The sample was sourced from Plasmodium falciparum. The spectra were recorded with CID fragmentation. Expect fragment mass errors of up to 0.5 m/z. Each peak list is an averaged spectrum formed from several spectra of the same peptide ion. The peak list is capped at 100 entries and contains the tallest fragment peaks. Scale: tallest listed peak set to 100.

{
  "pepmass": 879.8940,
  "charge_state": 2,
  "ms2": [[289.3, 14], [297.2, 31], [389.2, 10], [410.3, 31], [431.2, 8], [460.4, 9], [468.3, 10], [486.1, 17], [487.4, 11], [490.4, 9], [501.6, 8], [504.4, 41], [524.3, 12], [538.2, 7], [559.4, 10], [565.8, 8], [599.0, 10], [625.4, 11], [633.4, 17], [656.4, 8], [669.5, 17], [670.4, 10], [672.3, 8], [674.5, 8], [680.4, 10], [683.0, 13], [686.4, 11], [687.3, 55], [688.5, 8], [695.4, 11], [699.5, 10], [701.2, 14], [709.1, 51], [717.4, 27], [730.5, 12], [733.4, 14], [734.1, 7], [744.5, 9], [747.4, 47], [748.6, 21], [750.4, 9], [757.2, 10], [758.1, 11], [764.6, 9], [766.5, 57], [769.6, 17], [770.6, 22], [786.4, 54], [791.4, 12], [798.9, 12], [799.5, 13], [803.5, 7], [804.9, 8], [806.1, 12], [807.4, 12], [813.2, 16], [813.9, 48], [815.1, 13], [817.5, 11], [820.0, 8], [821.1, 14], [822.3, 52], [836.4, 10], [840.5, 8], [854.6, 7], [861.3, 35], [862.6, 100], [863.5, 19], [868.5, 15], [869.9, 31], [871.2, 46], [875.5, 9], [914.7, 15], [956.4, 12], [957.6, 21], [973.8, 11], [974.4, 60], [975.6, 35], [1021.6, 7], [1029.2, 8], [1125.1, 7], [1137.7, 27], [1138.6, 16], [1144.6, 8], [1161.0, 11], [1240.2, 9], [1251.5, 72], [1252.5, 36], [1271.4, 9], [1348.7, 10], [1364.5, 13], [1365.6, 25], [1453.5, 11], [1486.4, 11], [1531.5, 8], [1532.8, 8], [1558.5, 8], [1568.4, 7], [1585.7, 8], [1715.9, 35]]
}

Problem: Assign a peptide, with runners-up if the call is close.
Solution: NIS[Phospho]INYVQNENTNR (prob. 99%)

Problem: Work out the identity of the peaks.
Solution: 289.3 = y2; 297.2 = b3-98; 410.3 = b4-98; 504.4 = y4; 524.3 = b5-98; 633.4 = y5; 683.0 = y11^2; 687.3 = b6-98; 747.4 = y6; 766.5 = y12^2; 786.4 = b7-98; 871.2 = precursor-18^2; 875.5 = y7; 914.7 = b8-98; 957.6 = y8-17; 974.4 = y8; 975.6 = y8 13C; 1137.7 = y9; 1138.6 = y9 13C; 1251.5 = y10; 1252.5 = y10 13C

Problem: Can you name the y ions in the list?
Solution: y2, y4, y5, y6, y7, y8, y9, y10, y11 and y12.

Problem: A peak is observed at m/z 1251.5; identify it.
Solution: m/z 1251.5 is due to y10, that is, the last 10 residues (NYVQNENTNR), charge 1+.